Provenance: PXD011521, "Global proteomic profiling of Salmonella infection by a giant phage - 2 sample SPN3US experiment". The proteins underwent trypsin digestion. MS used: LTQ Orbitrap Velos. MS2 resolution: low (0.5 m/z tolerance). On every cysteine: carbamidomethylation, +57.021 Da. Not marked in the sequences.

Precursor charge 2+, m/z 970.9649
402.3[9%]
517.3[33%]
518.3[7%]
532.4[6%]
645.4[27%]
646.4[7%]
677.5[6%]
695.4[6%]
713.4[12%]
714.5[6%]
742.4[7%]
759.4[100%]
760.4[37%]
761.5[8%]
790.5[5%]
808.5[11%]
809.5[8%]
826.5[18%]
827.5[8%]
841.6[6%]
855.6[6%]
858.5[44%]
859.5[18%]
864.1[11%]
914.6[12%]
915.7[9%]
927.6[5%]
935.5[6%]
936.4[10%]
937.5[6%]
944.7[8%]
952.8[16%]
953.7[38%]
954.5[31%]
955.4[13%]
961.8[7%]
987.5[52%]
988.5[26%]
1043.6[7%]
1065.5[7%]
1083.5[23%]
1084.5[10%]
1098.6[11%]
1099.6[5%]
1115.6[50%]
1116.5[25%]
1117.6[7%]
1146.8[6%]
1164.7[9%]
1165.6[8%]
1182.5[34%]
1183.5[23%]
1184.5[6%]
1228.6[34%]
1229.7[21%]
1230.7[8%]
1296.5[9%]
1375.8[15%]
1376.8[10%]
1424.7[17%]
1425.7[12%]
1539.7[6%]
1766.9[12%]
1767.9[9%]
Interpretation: VDYSTFLQEVNQDQVR (confidence 0.99)
Chemical formula: C84H129N23O30; Bond coverage: 11 of 15
Fragment matches:
402.3[9%] y3+
517.3[33%] y4+
518.3[7%] y4+ isotope
532.4[6%] n/a
645.4[27%] y5+
646.4[7%] y5+ isotope
677.5[6%] n/a
695.4[6%] b6-H2O+
713.4[12%] b6+
714.5[6%] b6+ isotope
742.4[7%] y6-NH3+
759.4[100%] y6+
760.4[37%] y6+ isotope
761.5[8%] n/a
790.5[5%] n/a
808.5[11%] b7-H2O+
809.5[8%] n/a
826.5[18%] b7+
827.5[8%] b7+ isotope
841.6[6%] y7-NH3+
855.6[6%] n/a
858.5[44%] y7+
859.5[18%] y7+ isotope
864.1[11%] y14++
914.6[12%] n/a
915.7[9%] n/a
927.6[5%] n/a
935.5[6%] n/a
936.4[10%] b8-H2O+
937.5[6%] n/a
944.7[8%] n/a
952.8[16%] n/a
953.7[38%] n/a
954.5[31%] n/a
955.4[13%] n/a
961.8[7%] n/a
987.5[52%] y8+
988.5[26%] y8+ isotope
1043.6[7%] n/a
1065.5[7%] b9-H2O+
1083.5[23%] b9+
1084.5[10%] b9+ isotope
1098.6[11%] y9-NH3+
1099.6[5%] y9-NH3+ isotope
1115.6[50%] y9+
1116.5[25%] y9+ isotope
1117.6[7%] n/a
1146.8[6%] n/a
1164.7[9%] b10-H2O+
1165.6[8%] n/a
1182.5[34%] b10+
1183.5[23%] b10+ isotope
1184.5[6%] n/a
1228.6[34%] y10+
1229.7[21%] y10+ isotope
1230.7[8%] n/a
1296.5[9%] b11+
1375.8[15%] y11+
1376.8[10%] y11+ isotope
1424.7[17%] b12+
1425.7[12%] b12+ isotope
1539.7[6%] b13+
1766.9[12%] b15+
1767.9[9%] b15+ isotope